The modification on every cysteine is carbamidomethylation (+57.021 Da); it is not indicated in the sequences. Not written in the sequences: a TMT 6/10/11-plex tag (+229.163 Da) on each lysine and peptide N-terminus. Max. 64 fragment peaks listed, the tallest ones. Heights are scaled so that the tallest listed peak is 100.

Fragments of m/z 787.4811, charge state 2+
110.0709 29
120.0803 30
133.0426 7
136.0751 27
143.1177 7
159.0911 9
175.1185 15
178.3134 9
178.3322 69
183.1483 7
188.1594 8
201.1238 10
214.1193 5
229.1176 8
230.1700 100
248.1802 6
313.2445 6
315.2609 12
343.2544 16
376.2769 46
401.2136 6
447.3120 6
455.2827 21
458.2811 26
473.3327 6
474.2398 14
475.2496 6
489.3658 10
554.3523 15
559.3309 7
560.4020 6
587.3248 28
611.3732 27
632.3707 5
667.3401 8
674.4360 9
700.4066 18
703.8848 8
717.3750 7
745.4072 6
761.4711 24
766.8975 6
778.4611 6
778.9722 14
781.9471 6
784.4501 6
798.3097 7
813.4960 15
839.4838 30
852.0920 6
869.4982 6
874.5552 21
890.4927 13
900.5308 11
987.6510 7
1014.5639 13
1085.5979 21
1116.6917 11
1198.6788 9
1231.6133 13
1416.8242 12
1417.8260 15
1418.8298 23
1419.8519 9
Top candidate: IN(deam)EILSNALK (confident)
Elemental formula: C65[13C]8H126N14[15N]2O21; Cleavages seen: 9 of 9; Source protein: Heterogeneous nuclear ribonucleoprotein M (HNRNPM, P52272); Protein's organism: Homo sapiens; Precursor neutral mass: 1572.948 Da
Interpreted peaks: 230.1700 intact tag, 376.2769 y1, 587.3248 b3, 458.2811 b2, 761.4711 y5, 1085.5979 b8, 874.5552 y6, 700.4066 b4, 343.2544 b1, 813.4960 b5, 778.9722 precursor-NH3²⁺, 1014.5639 b7, 315.2609 a1, 900.5308 b6, 1116.6917 y8, 489.3658 y2, 1198.6788 b9, 674.4360 y4, 987.6510 y7, 559.3309 a3, 778.4611 precursor-H2O²⁺, 560.4020 y3

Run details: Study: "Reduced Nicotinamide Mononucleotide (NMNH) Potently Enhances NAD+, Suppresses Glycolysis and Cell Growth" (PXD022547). Sample: Homo sapiens. Recorded for this sample: material: cultured cells. The protease here was trypsin. Recorded with HCD fragmentation (instrument: Orbitrap Fusion Lumos).